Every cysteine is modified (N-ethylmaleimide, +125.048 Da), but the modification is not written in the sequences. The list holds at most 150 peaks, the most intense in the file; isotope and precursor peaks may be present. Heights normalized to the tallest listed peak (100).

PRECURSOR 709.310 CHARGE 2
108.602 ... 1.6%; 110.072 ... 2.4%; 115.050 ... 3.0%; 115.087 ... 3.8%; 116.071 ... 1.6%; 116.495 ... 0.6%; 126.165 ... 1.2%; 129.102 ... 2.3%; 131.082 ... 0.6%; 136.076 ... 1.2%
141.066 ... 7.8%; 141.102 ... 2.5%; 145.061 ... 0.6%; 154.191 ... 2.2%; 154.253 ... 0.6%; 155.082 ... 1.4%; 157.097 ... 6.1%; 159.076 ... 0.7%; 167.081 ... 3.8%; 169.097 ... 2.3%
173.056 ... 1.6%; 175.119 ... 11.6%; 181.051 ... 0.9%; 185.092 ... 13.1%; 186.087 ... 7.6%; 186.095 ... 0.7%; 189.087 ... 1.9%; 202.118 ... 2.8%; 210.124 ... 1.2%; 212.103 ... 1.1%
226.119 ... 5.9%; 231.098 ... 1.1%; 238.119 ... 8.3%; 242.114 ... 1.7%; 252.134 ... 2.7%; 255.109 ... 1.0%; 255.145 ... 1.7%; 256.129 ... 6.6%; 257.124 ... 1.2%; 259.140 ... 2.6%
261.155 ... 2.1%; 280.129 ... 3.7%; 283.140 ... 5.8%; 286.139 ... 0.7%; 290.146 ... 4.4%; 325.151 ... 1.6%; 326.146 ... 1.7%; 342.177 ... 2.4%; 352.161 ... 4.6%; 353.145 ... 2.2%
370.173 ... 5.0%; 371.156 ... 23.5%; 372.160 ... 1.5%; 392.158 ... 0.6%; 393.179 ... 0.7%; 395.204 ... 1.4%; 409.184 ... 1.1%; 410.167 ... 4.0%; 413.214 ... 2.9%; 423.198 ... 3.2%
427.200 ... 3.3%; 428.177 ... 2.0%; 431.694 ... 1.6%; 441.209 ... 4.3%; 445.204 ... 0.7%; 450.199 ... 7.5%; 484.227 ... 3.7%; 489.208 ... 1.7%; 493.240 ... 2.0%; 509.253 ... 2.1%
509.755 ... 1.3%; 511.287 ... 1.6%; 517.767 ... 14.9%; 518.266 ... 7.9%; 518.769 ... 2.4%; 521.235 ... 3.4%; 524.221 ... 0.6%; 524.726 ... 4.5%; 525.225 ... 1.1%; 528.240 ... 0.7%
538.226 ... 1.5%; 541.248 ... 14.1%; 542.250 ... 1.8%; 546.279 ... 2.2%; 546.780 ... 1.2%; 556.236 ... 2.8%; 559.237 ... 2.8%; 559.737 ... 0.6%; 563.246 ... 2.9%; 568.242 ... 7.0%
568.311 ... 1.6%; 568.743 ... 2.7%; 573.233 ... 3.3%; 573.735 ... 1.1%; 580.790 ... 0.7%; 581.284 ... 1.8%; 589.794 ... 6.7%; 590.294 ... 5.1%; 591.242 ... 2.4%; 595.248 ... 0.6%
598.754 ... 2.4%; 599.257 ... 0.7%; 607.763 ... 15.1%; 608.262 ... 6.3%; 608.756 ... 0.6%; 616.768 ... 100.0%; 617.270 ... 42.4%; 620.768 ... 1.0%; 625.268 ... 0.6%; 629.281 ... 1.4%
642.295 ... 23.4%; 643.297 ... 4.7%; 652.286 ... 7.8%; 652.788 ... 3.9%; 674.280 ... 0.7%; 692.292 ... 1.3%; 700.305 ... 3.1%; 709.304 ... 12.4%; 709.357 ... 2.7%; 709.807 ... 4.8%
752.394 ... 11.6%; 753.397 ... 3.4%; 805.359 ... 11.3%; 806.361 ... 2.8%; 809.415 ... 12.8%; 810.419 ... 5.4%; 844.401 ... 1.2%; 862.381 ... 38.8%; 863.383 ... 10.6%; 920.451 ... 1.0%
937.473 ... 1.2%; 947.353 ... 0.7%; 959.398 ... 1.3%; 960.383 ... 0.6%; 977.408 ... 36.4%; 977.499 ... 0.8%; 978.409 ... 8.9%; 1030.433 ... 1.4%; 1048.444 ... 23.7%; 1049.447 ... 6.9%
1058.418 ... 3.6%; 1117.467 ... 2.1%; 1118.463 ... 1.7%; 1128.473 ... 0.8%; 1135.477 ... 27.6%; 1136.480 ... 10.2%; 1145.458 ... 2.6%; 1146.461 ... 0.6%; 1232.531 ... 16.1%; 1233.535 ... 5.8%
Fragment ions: 616.768 is y12++ | 617.270 is y12++ isotope | 862.381 is y8+ | 977.408 is y9+ | 1135.477 is y11+ | 1048.444 is y10+ | 371.156 is int PSAD | 642.295 is y6+ | 1232.531 is y12+ | 607.763 is y12-H2O++ | 541.248 is y5+ | 185.092 is int PS | 709.304 is precursor++ | 175.119 is y1+ | 805.359 is y7+ | 863.383 is y8+ isotope | 1136.480 is y11+ isotope | 978.409 is y9+ isotope | 238.119 is int APS-H2O | 141.066 is int SA-H2O | 652.286 is y13++ | 186.087 is b3+ | 568.242 is y11++ | 1049.447 is y10+ isotope | 256.129 is int APS | 608.262 is y12-H2O++ isotope | 157.097 is int PS-CO | 226.119 is int GAP | 283.140 is b4+ | 1233.535 is y12+ isotope | 370.173 is b5+ | 709.807 is precursor++ isotope | 643.297 is y6+ isotope | 352.161 is b5-H2O+ | 524.726 is y10++ | 290.146 is y2+ | 441.209 is b6+ | 652.788 is y13++ isotope | 167.081 is int PS-H2O | 484.227 is y4+ | 423.198 is b6-H2O+ | 700.305 is precursor-H2O++ | 115.050 is b2+ | 413.214 is a6+ | 806.361 is y7+ isotope | 559.237 is y11-H2O++ | 556.236 is b7+ | 568.743 is y11++ isotope | 141.102 is int AP-CO | 342.177 is a5+ | 591.242 is int PSADGY | 110.072 is Imm-H | 169.097 is int AP | 1117.467 is y11-H2O+ | 428.177 is int PSADG | 542.250 is y5+ isotope | 1118.463 is y11-H2O+ isotope | 489.208 is y9++ | 255.145 is a4+ | 431.694 is y8++ | 173.056 is int DG | 372.160 is int PSAD isotope | 538.226 is b7-H2O+ | 1030.433 is y10-H2O+ | 959.398 is y9-H2O+ | 136.076 is Imm-Y | 525.225 is y10++ isotope | 1128.473 is b13+ | 159.076 is int SA | 186.095 is int PS isotope | 528.240 is a7+ | 145.061 is int DG-CO | 960.383 is y9-NH3+ | 131.082 is int SA-CO | 559.737 is y11-H2O++ isotope | 524.221 is y5-NH3+ | 595.248 is b8-H2O+ | 625.268 is y6-NH3+
Interpretation: GGAPSADGYTGGHDR
P(correct): 0.99
Mods: none
Molecular formula: C57H84N20O23
Share of listed intensity explained: 77%
Bond coverage: 12 of 14
Protein match: Uncharacterized protein C06E1.9 (C06E1.9, P34304)
Taxon: Caenorhabditis elegans
Measured neutral mass: 1416.605 Da

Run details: The biological source of the sample is Caenorhabditis elegans. Conditions of this sample: material: whole worms; genotype: wild type; time: day 5 of adulthood; extract: diGly (K-ε-GG) peptide enrichment; treatment: vector RNAi (control). Enzymatic digestion was performed using trypsin. MS2 spectra: HCD, acquired on Q Exactive HF.